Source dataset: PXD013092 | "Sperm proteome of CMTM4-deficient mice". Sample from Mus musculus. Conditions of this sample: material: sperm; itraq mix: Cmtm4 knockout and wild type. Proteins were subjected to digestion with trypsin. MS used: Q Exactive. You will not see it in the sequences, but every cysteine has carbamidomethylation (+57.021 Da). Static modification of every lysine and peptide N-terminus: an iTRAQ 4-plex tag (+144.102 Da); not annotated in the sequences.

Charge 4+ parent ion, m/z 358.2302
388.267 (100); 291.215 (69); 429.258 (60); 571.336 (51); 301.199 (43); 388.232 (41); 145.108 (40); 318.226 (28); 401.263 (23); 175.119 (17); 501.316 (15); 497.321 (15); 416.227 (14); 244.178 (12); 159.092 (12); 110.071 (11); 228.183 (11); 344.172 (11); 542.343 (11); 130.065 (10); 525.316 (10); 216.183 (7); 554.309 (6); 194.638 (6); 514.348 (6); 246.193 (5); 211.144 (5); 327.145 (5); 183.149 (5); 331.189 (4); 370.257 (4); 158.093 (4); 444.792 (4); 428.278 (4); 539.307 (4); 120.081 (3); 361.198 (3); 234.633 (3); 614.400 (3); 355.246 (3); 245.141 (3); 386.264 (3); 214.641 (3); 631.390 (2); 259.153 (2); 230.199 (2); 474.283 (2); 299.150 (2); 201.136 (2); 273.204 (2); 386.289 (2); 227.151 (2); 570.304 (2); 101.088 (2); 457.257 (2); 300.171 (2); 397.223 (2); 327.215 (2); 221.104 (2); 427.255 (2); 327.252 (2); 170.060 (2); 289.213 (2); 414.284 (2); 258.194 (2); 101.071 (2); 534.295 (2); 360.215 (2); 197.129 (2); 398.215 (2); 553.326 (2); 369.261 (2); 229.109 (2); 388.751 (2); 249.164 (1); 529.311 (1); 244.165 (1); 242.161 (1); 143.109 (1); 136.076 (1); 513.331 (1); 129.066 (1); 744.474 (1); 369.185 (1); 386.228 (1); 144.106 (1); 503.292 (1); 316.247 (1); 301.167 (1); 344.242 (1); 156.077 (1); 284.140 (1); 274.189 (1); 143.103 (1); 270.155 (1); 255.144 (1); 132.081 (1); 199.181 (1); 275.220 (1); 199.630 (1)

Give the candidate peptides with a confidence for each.
VGQLLKDPK (good, 90%)

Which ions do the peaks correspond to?
mz,ion
101.071,imm Q
145.108,intact tag
194.638,y2++
216.183,a1
244.178,b1
273.204,a2
274.189,y1-NH3
291.215,y1
301.199,b2
370.257,y2-H2O
386.289,int(LK)
388.232,int(KD)
388.267,y2
401.263,a3
429.258,b3
444.792,y5++
501.316,int(LKD)
503.292,y3
514.348,a4
525.316,b4-NH3
542.343,b4
614.400,int(LLKD)

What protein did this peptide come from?
ATP synthase peripheral stalk subunit OSCP, mitochondrial (Atp5po, Q9DB20), residues 65 to 73.

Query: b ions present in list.
b1, b2, b3 and b4.

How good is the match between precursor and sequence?
Using the theoretical m/z of 358.2330, one obtains an error of -7.9 ppm.

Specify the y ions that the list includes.
y1, y2, y3 and y5.